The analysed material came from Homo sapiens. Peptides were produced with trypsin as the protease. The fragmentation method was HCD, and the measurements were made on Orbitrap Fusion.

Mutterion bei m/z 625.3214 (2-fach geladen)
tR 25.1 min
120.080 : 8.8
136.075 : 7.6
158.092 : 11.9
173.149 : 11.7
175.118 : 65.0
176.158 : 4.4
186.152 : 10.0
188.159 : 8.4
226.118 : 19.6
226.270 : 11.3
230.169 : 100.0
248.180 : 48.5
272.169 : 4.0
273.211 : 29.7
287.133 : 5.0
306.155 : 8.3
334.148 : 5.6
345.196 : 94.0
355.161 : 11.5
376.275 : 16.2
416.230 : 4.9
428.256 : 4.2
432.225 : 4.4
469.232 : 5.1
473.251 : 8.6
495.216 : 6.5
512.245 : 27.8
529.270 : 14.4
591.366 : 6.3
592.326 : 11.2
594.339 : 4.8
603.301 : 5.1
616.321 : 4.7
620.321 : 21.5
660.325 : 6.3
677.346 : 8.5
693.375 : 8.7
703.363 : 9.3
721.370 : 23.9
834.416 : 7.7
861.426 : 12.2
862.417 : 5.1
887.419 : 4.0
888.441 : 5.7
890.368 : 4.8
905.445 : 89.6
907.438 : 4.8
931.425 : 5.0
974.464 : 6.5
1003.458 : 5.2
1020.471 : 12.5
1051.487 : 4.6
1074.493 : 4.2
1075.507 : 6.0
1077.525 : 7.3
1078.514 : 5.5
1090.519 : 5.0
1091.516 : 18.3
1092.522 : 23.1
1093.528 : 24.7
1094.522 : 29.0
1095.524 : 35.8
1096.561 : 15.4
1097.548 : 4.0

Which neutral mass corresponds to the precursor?
By the relation M = (m/z − 1.00728) × 2, M is 1248.628 Da.

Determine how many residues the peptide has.
9 residues long.

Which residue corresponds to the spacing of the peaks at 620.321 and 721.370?
Observed difference: 101.049. Matching residue: threonine (T). Residue mass: 101.048.

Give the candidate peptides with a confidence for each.
(+229.16)-N(+0.98)AGFTPQER
Match probability: 99%

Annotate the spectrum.
120.080: Imm-F | 158.092: y1-NH3 | 175.118: y1 | 226.118: int. PQ | 230.169: whole tag | 287.133: y2-NH3 | 345.196: b1 | 355.161: int. PQE | 416.230: b2 | 473.251: b3 | 512.245: y4-NH3 | 529.270: y4 | 592.326: a4 | 603.301: b4-NH3 | 616.321: p-H2O 2+ | 620.321: b4 | 693.375: a5 | 703.363: b5-H2O | 721.370: b5 | 834.416: y7 | 905.445: y8

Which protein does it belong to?
DNA repair nuclease/redox regulator APEX1 (APEX1, P27695), residues 229 to 237.

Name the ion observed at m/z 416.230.
The ion b2 gives the peak at m/z 416.230; it corresponds to the first 2 residues (NA), charge 1+.

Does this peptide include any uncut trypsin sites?
No, none.